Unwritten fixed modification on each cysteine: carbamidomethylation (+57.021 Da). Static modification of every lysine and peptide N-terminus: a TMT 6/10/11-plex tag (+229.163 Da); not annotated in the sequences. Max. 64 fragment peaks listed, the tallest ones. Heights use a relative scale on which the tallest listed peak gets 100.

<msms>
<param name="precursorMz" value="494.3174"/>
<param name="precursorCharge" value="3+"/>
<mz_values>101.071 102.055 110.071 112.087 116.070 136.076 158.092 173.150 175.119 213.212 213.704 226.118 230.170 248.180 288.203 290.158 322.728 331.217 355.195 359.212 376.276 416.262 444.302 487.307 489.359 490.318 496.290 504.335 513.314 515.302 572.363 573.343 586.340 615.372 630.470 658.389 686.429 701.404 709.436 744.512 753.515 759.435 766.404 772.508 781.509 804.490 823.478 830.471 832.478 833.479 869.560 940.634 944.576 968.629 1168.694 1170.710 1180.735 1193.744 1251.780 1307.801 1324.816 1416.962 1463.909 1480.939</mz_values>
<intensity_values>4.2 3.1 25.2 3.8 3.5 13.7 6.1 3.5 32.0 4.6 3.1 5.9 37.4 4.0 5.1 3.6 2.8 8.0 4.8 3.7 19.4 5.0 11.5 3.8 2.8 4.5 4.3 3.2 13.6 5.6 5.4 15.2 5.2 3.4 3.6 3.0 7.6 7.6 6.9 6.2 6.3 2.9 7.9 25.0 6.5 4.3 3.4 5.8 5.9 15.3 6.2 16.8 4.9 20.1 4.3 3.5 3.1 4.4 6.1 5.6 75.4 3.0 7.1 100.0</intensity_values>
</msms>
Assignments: 175.119 y1; 288.203 y2; 416.262 y3; 513.314 y4; 709.436 y6; 823.478 y7; 1180.735 y8; 772.508 b3; 869.560 b4; 968.629 b5; 1193.744 b7; 158.092 y1-NH3; 496.290 y4-NH3; 630.470 a2; 744.512 a3; 940.634 a5; 1480.939 prec; 101.071 immonium Q; 112.087 immonium R-NH3; 230.170 intact tag
Potential peptides:
* AKNPVPQLR (0.99)
PTMs: only the fixed ones | Theoretical neutral mass: 1479.9291 Da | Explained intensity: 47% | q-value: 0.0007 | Species: Homo sapiens | Neutral mass: 1479.930 Da

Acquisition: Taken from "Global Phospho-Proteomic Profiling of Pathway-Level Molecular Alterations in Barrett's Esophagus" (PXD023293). The sample was sourced from Homo sapiens. Experimental condition: material: esophageal biopsy; multiplexed: Barrett's esophagus, paired adjacent normal and non-Barrett's control biopsies. Proteins were digested with trypsin. The peptides were measured on Q Exactive HF-X. The peak lists were processed by MaxQuant, which moves fragments of known charge to their 1+ m/z.